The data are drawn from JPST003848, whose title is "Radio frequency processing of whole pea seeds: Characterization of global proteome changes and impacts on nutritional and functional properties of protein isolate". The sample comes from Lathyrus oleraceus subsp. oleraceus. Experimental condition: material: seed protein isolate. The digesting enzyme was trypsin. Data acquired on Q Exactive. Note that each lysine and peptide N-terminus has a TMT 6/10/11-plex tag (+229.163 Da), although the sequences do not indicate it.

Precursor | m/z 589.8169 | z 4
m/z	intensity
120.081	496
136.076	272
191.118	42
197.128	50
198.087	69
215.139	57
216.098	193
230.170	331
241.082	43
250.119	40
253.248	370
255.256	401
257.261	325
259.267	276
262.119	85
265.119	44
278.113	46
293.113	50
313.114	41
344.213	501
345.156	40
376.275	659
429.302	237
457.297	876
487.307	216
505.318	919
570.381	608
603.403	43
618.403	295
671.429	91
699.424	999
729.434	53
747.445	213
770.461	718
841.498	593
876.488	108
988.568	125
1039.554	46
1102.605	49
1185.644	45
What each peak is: 376.275 [y1 +K]; 505.318 [y2 +E]; 618.403 [y3 +I]; 747.445 [y4 +E]; 876.488 [y5 +E]; 1039.554 [y6 +Y]; 344.213 [b1 +N]; 457.297 [b2 +I]; 570.381 [b3 +L]; 699.424 [b4 +E]; 770.461 [b5 +A]; 841.498 [b6 +A]; 988.568 [b7 +F]; 1102.605 [b8 +N]; 487.307 [y2-H2O]; 729.434 [y4-H2O]; 1185.644 [b9-H2O]; 429.302 [a2]; 671.429 [a4]; 198.087 [NT-H2O internal]; 216.098 [NT internal]; 250.119 [NY-CO internal]; 262.119 [FN internal]; 265.119 [YE-CO internal]; 278.113 [NY internal]; 293.113 [YE internal]; 120.081 [imm. F]; 136.076 [imm. Y]; 230.170 [tag ion]
Sequences that fit:
1) NILEAAFNTNYEEIEK	confident, 99%
Elemental formula: C100[13C]8H168N22[15N]2O34 | Calculated monoisotopic mass: 2355.2364 Da | Mass error: +0.9 ppm | Backbone bonds with an ion: 14 of 15 | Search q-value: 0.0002